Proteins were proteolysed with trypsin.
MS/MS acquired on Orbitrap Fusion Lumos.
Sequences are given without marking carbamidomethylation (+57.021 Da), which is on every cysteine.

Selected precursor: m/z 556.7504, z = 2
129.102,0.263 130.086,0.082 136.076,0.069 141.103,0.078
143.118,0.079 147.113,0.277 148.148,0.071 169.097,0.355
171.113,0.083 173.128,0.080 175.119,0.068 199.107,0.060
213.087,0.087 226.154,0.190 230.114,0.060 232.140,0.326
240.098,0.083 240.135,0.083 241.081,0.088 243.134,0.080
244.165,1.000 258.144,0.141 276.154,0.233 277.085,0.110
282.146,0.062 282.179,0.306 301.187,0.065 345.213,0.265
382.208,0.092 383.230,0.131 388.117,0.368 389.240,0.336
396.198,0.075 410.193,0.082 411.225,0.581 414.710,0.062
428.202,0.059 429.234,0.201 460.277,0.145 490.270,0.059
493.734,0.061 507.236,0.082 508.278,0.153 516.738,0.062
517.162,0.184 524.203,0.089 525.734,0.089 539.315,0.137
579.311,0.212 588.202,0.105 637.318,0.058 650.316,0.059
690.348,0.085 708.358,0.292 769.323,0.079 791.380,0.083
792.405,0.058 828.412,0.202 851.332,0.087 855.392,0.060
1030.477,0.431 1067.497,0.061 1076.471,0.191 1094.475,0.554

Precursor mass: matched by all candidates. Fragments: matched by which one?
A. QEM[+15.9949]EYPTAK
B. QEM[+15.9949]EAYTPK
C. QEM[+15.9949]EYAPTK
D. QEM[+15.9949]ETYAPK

B

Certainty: firm
Peak labels: 129.102 -> y1-H2O+, 130.086 -> y1-NH3+, 136.076 -> immonium Y, 147.113 -> y1+, 226.154 -> y2-H2O+, 230.114 -> a2+, 240.098 -> b2-H2O+, 241.081 -> b2-NH3+, 244.165 -> y2+, 345.213 -> y3+, 388.117 -> b3-NH3+, 396.198 -> y7-CH4SO++, 428.202 -> y7++, 490.270 -> y4-H2O+, 508.278 -> y4+, 517.162 -> b4-NH3+, 579.311 -> y5+, 588.202 -> b5-NH3+, 690.348 -> y6-H2O+, 708.358 -> y6+, 851.332 -> b7-H2O+, 855.392 -> y7+